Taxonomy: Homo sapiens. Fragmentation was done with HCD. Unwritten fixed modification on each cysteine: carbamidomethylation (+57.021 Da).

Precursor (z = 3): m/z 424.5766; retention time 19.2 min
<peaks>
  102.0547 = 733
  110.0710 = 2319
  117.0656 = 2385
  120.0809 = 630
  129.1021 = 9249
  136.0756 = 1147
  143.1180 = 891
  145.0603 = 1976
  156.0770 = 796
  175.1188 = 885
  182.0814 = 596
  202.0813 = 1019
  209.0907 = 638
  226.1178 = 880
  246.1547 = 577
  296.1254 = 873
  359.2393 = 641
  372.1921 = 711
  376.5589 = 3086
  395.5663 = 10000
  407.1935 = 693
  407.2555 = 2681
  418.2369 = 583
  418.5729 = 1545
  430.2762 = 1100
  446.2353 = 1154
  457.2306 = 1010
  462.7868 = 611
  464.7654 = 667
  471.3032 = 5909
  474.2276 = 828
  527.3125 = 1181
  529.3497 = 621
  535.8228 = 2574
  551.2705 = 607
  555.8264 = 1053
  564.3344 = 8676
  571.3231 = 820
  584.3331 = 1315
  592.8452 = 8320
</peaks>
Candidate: SGGEKQRVAIAR [0.99]
Mass error: -2.0 ppm | Matched intensity: 70% | Order taken from the database: Q6-R7
Peaks accounted for: [(102.05, "Imm-E"), (117.07, "a2"), (145.06, "b2"), (175.12, "y1"), (202.08, "b3"), (246.15, "y2"), (359.24, "y3"), (372.19, "b7++"), (376.56, "y10+++"), (395.57, "y11+++"), (407.26, "y7++"), (418.57, "parent-H2O+++"), (430.28, "y4"), (462.79, "y8-NH3++"), (471.30, "y8++"), (527.31, "y9-NH3++"), (529.35, "y5"), (535.82, "y9++"), (555.83, "y10-NH3++"), (564.33, "y10++"), (584.33, "y11-NH3++"), (592.85, "y11++")]